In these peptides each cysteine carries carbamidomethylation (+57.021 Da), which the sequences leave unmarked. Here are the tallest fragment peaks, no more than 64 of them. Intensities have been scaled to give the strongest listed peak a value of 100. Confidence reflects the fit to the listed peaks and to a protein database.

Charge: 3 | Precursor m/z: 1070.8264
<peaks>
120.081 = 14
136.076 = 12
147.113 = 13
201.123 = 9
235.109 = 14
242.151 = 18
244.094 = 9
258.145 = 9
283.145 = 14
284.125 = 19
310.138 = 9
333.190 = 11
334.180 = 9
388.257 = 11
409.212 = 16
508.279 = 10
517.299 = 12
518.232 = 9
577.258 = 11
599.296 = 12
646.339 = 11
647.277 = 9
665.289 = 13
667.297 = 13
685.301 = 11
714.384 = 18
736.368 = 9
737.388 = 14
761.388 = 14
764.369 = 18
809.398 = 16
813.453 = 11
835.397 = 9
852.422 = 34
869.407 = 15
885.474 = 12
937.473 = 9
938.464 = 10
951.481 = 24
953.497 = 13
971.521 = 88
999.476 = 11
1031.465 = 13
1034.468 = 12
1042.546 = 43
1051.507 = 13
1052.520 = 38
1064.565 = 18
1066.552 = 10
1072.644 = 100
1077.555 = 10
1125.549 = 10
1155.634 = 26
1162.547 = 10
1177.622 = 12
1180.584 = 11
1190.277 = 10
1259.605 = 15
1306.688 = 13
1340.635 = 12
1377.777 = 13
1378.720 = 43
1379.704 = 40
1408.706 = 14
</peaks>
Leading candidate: FYPADFSFVCPTELEDLQNQYEELQK
How sure: good, 90%
Modifications: only the fixed ones
Chemical formula: C146H208N32O48S
Calculated mass: 3209.4539 Da
Protein match: Alkyl hydroperoxide reductase C (ahpC, P0A0B5)
Position in protein: 40-65
Observed mass: 3209.457 Da
Specificity: one end was not made by the enzyme
Peaks accounted for: immonium F = 120.081, immonium Y = 136.076, y1+ = 147.113, y2-NH3+ = 258.145, a2+ = 283.145, y3+ = 388.257, y4+ = 517.299, y5+ = 646.339, y6+ = 809.398, y7+ = 937.473, y8-NH3+ = 1034.468, y8+ = 1051.507, y9-NH3+ = 1162.547

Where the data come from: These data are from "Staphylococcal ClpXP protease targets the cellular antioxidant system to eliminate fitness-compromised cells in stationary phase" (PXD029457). Source species: Staphylococcus aureus. The enzyme used for digestion was trypsin. Recorded on Orbitrap Fusion Lumos.